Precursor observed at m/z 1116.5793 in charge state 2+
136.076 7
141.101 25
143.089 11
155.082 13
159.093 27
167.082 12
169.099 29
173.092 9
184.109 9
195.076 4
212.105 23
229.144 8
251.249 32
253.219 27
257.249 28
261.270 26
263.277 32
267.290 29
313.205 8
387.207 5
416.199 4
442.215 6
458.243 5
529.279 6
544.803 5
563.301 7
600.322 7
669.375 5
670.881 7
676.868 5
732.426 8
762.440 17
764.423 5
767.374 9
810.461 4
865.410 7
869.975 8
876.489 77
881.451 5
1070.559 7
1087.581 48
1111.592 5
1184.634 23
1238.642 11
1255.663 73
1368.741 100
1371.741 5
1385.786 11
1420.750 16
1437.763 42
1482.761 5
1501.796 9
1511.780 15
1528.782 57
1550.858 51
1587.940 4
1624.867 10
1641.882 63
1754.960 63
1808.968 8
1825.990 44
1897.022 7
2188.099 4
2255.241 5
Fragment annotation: 762.440 -> b4, 876.489 -> b5 +N, 1087.581 -> b7 +PN, 1184.634 -> b8 +P, 1255.663 -> b9 +A, 1368.741 -> b10 +I, 1528.782 -> b11 +C(cam), 1641.882 -> b12 +L, 1754.960 -> b13 +I, 1825.990 -> b14 +A, 1897.022 -> b15 +A, 1070.559 -> b7-NH3, 1238.642 -> b9-NH3, 1511.780 -> b11-NH3, 1624.867 -> b12-NH3, 1808.968 -> b14-NH3, 387.207 -> int. IC(cam)L, 458.243 -> int. AIC(cam)L, 159.093 -> imm W
Leading candidate: (tmtpro)-SIAWNPNPAIC(cam)LIAAAMD (99%)
Modified residues: a TMTpro tag on the N-terminus and carbamidomethylation on C11
Elemental formula: C93[13C]7H159N23[15N]2O28S2
Mass error: +1.7 ppm
Share of listed intensity explained: 53%
Bonds covered: 11 of 17
Protein: Ribosome biogenesis protein BOP1 (Bop1, G3HWM5)
Position in protein: 445-462
Protein's organism: Cricetulus griseus
Observed mass: 2231.144 Da
Order not shown by the fragments: S1-W4, P6-N7, A16-D18

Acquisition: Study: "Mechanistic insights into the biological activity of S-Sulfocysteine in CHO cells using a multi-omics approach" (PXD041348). Sample organism: Cricetulus griseus. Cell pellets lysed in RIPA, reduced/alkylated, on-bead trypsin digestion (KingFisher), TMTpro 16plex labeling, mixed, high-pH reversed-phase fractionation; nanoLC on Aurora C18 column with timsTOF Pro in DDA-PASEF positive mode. Proteolysis was carried out with trypsin. Spectra were acquired on timsTOF Pro.